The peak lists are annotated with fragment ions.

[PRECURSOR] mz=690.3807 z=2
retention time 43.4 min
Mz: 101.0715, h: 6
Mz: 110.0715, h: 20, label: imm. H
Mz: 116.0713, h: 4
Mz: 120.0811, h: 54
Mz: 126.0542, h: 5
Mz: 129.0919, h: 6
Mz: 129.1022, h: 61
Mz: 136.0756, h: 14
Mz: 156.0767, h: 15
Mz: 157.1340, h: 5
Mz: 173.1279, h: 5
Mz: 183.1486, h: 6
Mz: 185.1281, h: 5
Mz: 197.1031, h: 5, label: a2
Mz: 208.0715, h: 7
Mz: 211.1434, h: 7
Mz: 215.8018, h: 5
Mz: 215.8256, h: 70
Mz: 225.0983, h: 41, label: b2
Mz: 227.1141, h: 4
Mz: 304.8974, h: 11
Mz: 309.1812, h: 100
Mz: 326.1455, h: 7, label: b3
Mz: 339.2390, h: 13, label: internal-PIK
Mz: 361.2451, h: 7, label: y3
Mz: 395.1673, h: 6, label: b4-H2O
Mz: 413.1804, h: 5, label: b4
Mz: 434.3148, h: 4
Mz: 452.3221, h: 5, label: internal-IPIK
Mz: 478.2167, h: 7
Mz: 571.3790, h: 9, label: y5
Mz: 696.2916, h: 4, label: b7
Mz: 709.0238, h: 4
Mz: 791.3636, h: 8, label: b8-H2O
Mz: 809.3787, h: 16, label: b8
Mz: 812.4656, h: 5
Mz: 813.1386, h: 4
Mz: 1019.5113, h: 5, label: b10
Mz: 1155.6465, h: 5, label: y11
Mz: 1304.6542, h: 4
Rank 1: SHTSPEGIPIKLT
Confidence: 99%
Close rivals: none
PTMs: none | Formula: C61H102N16O20 | Bonds covered: 6 of 12 | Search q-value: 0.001 | Precursor neutral mass: 1378.747 Da | Order not fixed by the main ion series: S1-H2, P5-G7, P9-I10, K11-T13

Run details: The sample was prepared from Hermetia illucens. No digest: the peptides were measured without adding a protease. Fragmentation: HCD; instrument: Q Exactive HF-X.